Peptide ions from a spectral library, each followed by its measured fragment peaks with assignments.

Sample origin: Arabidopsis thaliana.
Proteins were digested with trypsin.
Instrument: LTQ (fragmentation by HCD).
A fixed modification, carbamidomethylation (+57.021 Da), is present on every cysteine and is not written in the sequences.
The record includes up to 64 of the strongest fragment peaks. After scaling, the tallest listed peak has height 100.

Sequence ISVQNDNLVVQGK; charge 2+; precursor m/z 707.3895
-----
(101.0710,35) = imm(Q)
(110.0713,16)
(120.0807,34)
(129.1020,42) = y1-18
(130.0860,16) = y1-17
(133.0603,22)
(136.0755,21)
(147.1124,50) = y1
(157.1331,23)
(159.1124,36)
(173.0556,16)
(173.1281,35) = a2
(175.1185,71)
(183.1123,20) = b2-18
(185.1279,28)
(187.1071,46) = y2-17
(201.1227,61) = b2
(204.1338,72) = y2
(213.1593,17)
(228.1336,48)
(251.1018,29)
(260.1959,17)
(272.1611,17)
(282.1800,100) = b3-18
(300.1891,28) = b3
(310.1750,37)
(311.1714,16)
(314.1793,25) = y3-18
(315.1650,43) = y3-17
(320.1233,23)
(332.1918,52) = y3
(359.1739,39)
(382.2078,17)
(387.2702,52)
(398.1698,37)
(431.2604,69) = y4
(447.2224,18)
(457.2427,14)
(478.2760,23)
(514.2584,15)
(530.3306,30) = y5
(539.2524,14)
(548.7885,22) = y10-18(2+)
(596.2770,44)
(688.4086,16)
(689.4035,19)
(690.3618,17)
(752.3657,32)
(753.3648,38)
(757.4558,16) = y7
(872.4824,19) = y8
(912.3941,22)
(913.3965,36)
(914.4011,41)
(984.4359,16)
(985.4350,17)
(986.5271,44) = y9
(1040.4556,19)
(1041.4595,57)
(1042.4573,75)
(1097.5525,20) = y10-17
(1112.4891,26)
(1113.4963,41)
(1114.5626,26)
-----
Est. probability: 0.99

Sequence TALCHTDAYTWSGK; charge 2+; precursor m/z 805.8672
-----
(101.0712,22)
(110.0713,35) = imm(H)
(129.1021,65) = y1-18
(130.0652,22)
(130.0862,20) = y1-17
(133.0422,22) = imm(C(cam))
(136.0755,18) = imm(Y)
(145.0967,32) = a2
(147.1125,43) = y1
(159.0913,43) = imm(W)
(169.0970,15)
(173.0918,77) = b2
(175.1184,19)
(186.1237,16) = y2-18
(200.1027,13)
(204.1338,78) = y2
(234.1445,22)
(274.1205,13) = internal LC
(284.1223,23)
(286.1758,30) = b3
(291.1658,100) = y3
(298.0957,19) = internal CH
(303.1998,12)
(355.1590,50)
(373.1934,13)
(383.1546,24)
(394.1722,16)
(407.1930,18)
(434.2336,12)
(464.2123,21) = y8(2+)
(477.2431,45) = y4
(552.7879,21)
(555.2714,19) = a5
(574.2587,20) = y10-18(2+)
(578.2920,35) = y5
(583.2649,43) = b5
(593.2483,12)
(601.3129,16)
(649.8372,35)
(654.2719,17) = y11-18(2+)
(663.2809,35) = y11(2+)
(684.3136,13) = b6
(719.8256,25) = y12(2+)
(735.8749,13)
(788.3680,18)
(789.3616,27)
(790.3431,20)
(796.8602,54) = precursor-18(2+)
(812.3926,19) = y7
(849.4235,25)
(850.4244,46)
(870.3760,17) = b8
(927.4203,23) = y8
(1028.4637,48) = y9
(1033.4333,19) = b9
(1097.4561,14)
(1098.4563,15)
(1116.4766,23) = b10-18
(1134.4767,13) = b10
(1165.5262,44) = y10
(1201.6150,15)
(1211.5299,12)
(1298.6715,13)
(1325.5508,19) = y11
-----
Est. probability: 0.99

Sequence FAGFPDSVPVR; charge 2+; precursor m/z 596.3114
-----
(110.0709,5)
(120.0807,72) = imm(F)
(129.0657,2) = internal AG
(129.1019,4)
(136.0754,8)
(147.1124,3)
(155.0811,4)
(157.1333,3)
(159.0758,3)
(159.0914,4)
(173.1278,3)
(175.1181,8) = y1
(177.1019,11)
(185.0917,2) = internal PD-28
(185.1275,3)
(185.1642,34)
(191.1172,37) = a2
(197.1273,2) = internal VP
(201.1232,3)
(213.0861,3) = internal PD
(213.1595,12)
(215.1383,2)
(219.1121,48) = b2
(227.1008,2)
(230.1112,5)
(235.1054,2)
(248.1384,4) = a3
(263.1382,8)
(276.1334,69) = b3
(289.1307,7)
(293.1646,2)
(300.1183,3) = internal PDS
(303.6754,3)
(320.1606,6)
(321.1594,6)
(353.1807,2)
(354.2138,8) = y3-17
(371.1763,5)
(371.2390,13) = y3
(376.2066,2) = y7-18(2+)
(378.1823,2)
(381.2095,2)
(381.7046,4)
(385.2128,23) = y7(2+)
(391.2321,2)
(395.2064,27) = a4
(423.2008,3) = b4
(458.7432,2) = y8(2+)
(459.2499,4)
(470.3059,3) = y4
(499.2683,4)
(557.3392,33) = y5
(607.3179,6)
(649.8213,2)
(672.3658,8) = y6
(720.4056,2)
(758.4448,3)
(761.3977,4)
(769.4181,100) = y7
(916.4843,3) = y8
(973.5077,23) = y9
(978.4714,3)
(981.5216,3)
(1044.5460,4) = y10
-----
Est. probability: 0.99